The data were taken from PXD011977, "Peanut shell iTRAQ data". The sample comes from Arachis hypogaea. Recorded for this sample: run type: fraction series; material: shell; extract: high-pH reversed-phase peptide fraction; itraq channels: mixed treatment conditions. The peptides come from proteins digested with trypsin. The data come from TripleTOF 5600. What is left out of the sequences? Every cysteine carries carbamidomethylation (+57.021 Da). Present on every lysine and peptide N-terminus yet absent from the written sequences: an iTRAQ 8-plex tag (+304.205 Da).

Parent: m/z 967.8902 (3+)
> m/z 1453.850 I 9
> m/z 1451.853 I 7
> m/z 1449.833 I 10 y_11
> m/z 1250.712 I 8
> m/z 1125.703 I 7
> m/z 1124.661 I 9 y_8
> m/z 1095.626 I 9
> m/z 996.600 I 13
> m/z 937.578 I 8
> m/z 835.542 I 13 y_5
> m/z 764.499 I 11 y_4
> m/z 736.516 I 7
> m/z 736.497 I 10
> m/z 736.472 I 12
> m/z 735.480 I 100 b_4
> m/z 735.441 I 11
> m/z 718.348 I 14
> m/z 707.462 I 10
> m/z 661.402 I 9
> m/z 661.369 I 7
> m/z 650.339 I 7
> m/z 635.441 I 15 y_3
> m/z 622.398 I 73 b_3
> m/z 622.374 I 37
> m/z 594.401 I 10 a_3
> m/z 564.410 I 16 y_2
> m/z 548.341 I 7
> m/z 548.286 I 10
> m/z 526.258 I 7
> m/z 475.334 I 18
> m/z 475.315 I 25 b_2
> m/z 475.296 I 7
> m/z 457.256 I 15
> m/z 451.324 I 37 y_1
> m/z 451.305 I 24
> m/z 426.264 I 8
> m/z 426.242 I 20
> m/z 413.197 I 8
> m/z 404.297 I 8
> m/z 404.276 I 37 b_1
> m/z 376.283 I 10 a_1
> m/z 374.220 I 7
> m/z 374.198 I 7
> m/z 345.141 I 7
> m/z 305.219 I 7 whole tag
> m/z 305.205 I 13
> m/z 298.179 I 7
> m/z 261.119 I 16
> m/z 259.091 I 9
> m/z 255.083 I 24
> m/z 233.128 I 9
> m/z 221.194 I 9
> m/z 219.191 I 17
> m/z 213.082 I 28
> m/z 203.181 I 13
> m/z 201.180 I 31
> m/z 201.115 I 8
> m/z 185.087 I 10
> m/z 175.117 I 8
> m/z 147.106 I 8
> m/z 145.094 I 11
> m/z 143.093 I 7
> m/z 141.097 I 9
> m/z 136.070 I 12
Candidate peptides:
* VAFIPYITAGDPDLSTTAEALK, very likely, 90%
PTMs: only the fixed ones
Elemental formula: C119[13C]14H213N29[15N]2O40
Matched intensity: 39%
Bonds covered: 11 of 21
Neutral mass: 2900.649 Da
Stretches of unproven order: P5-D11, P12-L14, S15-T17